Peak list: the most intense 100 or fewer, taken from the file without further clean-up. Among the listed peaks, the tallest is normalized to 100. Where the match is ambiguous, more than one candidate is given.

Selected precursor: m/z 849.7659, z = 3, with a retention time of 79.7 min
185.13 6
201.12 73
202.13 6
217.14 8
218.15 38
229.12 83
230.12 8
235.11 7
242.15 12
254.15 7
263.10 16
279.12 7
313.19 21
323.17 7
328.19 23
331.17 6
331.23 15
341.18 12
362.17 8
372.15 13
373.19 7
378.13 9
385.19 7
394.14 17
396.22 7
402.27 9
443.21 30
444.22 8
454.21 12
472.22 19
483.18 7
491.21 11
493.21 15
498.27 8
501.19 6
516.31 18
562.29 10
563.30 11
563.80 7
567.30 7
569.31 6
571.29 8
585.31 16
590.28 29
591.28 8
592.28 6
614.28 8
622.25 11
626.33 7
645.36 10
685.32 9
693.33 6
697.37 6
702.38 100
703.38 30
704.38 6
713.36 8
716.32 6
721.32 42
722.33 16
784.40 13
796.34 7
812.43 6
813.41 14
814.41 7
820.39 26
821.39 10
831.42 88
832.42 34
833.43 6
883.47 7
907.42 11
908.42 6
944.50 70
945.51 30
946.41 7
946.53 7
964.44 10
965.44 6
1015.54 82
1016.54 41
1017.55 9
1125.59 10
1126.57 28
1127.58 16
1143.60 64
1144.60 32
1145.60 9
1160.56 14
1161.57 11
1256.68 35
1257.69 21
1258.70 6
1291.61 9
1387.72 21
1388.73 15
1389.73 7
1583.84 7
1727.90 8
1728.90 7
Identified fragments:
m/z 702.38: y7
m/z 831.42: y8
m/z 229.12: b2
m/z 1015.54: y10
m/z 201.12: a2
m/z 944.50: y9
m/z 1143.60: y11
m/z 721.32: b6
m/z 1016.54: y10 M+1
m/z 218.15: y2
m/z 1256.68: y12
m/z 832.42: y8 M+1
m/z 1144.60: y11 M+1
m/z 945.51: y9 M+1
m/z 443.21: b4
m/z 703.38: y7 M+1
m/z 590.28: b5
m/z 1126.57: y11-NH3
m/z 820.39: b7
m/z 328.19: b3
m/z 1387.72: y13
m/z 1257.69: y12 M+1
m/z 313.19: int. IQA
m/z 516.31: y5
m/z 394.14: int. DFM
m/z 1127.58: y11-NH3 M+1
m/z 722.33: b6 M+1
m/z 263.10: int. DF
m/z 493.21: int. VDFM
m/z 331.23: y3
m/z 1388.73: y13 M+1
m/z 1160.56: b11
m/z 813.41: y8-H2O
m/z 372.15: int. GENA
m/z 242.15: int. IQ
m/z 341.18: int. VSGP
m/z 1161.57: b11 M+1
m/z 563.30: y11-H2O++
m/z 907.42: b8
m/z 821.39: b7 M+1
m/z 562.29: a5
m/z 1125.59: y11-H2O
m/z 964.44: b9
m/z 1145.60: y11 M+2
m/z 402.27: y4
m/z 1017.55: y10 M+2
m/z 1291.61: b12
m/z 444.22: int. MIQA
m/z 362.17: int. VDF
m/z 230.12: b2 M+1
m/z 591.28: b5 M+1
m/z 1727.90: y17
m/z 254.15: int. GPV
m/z 1728.90: y17 M+1
m/z 563.80: y11-H2O++ M+1
m/z 373.19: int. MIQ
m/z 385.19: int. GPVM
m/z 279.12: int. FM
m/z 1583.84: y15
m/z 1389.73: y13 M+2
m/z 235.11: int. DF-CO
m/z 908.42: b8 M+1
m/z 1258.70: y12 M+2
m/z 202.13: a2 M+1
m/z 693.33: a6
m/z 569.31: int. PVMIQ
m/z 185.13: int. AL
m/z 704.38: y7 M+2
m/z 965.44: b9 M+1
m/z 833.43: y8 M+2
Peptide matches:
  DLVDFMVSGPVMIQALEGENAIAK: 99%
Chemical formula: C112H183N27O36S2
Calculated mass: 2546.2760 Da
Explained intensity: 86%
Backbone bonds with an ion: 19 of 23
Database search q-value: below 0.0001
Source protein: Nucleoside diphosphate kinase (ndk, Q0K958)
Location: 62-85
Taxon: Cupriavidus necator
Observed mass: 2546.276 Da
Residues whose order the peaks leave open: D1-L2, P10-V11, G18-E19, A23-K24

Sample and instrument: The material is from Cupriavidus necator H16. Bead-beating lysis in urea/TEAB, DTT reduction, chloroacetamide alkylation, Lys-C and trypsin digestion, SPE cleanup; nanoLC C18 (50 cm) 90 min gradient on Q Exactive HF, data-dependent top-8 acquisition, label-free. The sample: strain: H16 (DSM 428); genome: GCA_000009285.2; material: whole cells; setting: chemostat steady state; medium: minimal medium, ammonium limitation (fructose carbon source); dilution rate: 0.20 per hour. The enzyme used for digestion was trypsin. Tandem mass spectra were obtained on Q Exactive HF by means of HCD fragmentation.